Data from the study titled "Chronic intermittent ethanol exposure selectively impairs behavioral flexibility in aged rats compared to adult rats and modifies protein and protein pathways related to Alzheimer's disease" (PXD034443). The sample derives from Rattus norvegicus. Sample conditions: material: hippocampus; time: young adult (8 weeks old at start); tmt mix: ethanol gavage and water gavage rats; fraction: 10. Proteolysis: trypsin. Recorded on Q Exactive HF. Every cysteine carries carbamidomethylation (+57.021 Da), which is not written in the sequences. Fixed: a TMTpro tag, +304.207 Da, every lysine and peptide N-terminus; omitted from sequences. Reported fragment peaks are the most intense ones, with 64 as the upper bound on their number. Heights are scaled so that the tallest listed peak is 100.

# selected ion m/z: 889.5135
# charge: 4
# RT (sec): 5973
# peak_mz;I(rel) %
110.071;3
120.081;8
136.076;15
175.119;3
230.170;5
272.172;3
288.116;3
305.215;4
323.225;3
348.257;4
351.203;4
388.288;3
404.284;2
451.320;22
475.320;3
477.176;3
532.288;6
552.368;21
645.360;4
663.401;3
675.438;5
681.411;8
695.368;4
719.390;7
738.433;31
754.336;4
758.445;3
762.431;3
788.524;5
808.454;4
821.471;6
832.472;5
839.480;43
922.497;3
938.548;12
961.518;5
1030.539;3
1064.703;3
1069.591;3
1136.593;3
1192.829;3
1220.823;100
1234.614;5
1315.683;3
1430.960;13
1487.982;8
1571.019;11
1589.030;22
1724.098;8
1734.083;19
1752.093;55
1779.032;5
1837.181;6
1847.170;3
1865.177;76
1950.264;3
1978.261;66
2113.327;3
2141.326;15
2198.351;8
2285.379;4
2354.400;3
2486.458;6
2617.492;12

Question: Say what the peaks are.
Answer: 451.32 is y(1) +K, 552.37 is y(2) +T, 681.41 is y(3) +E, 738.43 is y(4) +G, 839.48 is y(5) +T, 938.55 is y(6) +V, 1069.59 is y(7) +M, 475.32 is b(2) +GL, 675.44 is b(4) +SL, 788.52 is b(5) +L, 1220.82 is b(6) +K, 1430.96 is b(8) +PL, 1487.98 is b(9) +G, 1589.03 is b(10) +T, 1752.09 is b(11) +Y, 1865.18 is b(12) +I, 1978.26 is b(13) +L, 2141.33 is b(14) +Y, 2198.35 is b(15) +G, 2285.38 is b(16) +S, 2486.46 is b(18) +SN, 2617.49 is b(19) +M, 663.40 is y(3)-H2O, 821.47 is y(5)-H2O, 1571.02 is b(10)-H2O, 1734.08 is b(11)-H2O, 1847.17 is b(12)-H2O, 2354.40 is b(17)-H2O, 1192.83 is a(6), 1724.10 is a(11), 1837.18 is a(12), 1950.26 is a(13), 2113.33 is a(14), 645.36 is PLGTYI internal, 136.08 is Imm-Y, 305.22 is tag ion

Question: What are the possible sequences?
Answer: GLSLLKPLGTYILYGSSNMVTGETK
Chance of being right: 99%

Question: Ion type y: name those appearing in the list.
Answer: y1, y2, y3, y4, y5, y6 and y7.

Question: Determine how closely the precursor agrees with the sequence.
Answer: -0.1 ppm, based on a calculated m/z of 889.5136.

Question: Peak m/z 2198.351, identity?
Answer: Ion b(15) is the peak at m/z 2198.351: the first 15 residues (GLSLLKPLGTYILYG), charge 1+.